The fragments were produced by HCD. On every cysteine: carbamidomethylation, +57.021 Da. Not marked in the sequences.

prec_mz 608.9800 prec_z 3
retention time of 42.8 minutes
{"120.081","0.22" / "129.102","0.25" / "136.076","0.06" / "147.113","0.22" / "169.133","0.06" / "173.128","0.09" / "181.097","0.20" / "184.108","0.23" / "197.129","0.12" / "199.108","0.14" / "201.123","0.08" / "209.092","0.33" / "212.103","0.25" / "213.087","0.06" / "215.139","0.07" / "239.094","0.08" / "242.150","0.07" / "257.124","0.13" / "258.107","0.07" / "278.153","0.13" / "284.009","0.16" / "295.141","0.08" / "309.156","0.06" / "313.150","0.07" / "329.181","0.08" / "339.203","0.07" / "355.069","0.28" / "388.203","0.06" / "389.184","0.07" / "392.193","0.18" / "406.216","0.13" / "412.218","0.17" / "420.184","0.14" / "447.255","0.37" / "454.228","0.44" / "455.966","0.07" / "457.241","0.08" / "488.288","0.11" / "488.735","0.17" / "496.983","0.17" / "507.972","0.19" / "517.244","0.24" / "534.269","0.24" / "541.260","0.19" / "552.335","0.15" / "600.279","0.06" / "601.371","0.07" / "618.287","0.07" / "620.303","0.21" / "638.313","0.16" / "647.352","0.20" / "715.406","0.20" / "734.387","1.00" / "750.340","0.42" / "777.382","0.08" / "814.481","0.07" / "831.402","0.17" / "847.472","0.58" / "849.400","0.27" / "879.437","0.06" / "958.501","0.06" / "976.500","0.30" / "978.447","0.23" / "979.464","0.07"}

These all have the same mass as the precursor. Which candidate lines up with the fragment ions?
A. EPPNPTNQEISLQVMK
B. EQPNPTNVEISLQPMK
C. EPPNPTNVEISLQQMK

Answer: C
b and y ions that find a matching peak: 3 for A, 3 for B and 11 for C.

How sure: 0.99
Peaks accounted for: 734.387 [y6+], 847.472 [y7+], 750.340 [b7+], 209.092 [b2-H2O+], 976.500 [y8+], 849.400 [b8+], 212.103 [int. PN], 129.102 [y1-H2O+], 534.269 [y4+], 517.244 [b5-H2O+], 978.447 [b9+], 184.108 [int. PN-CO], 147.113 [y1+], 647.352 [y5+], 541.260 [int. PTNVE], 831.402 [b8-H2O+], 412.218 [int. PTNV], 199.108 [a2+], 420.184 [b4-H2O+], 257.124 [int. QQ], 406.216 [y3+], 278.153 [y2+], 173.128 [int. IS-CO], 201.123 [int. IS], 457.241 [int. SLQQ], 295.141 [int. NPT-H2O], 329.181 [int. SLQ], 618.287 [b6-H2O+], 242.150 [int. LQ], 313.150 [int. NPT], 389.184 [y3-NH3+], 958.501 [y8-H2O+], 309.156 [int. PPN], 388.203 [y3-H2O+]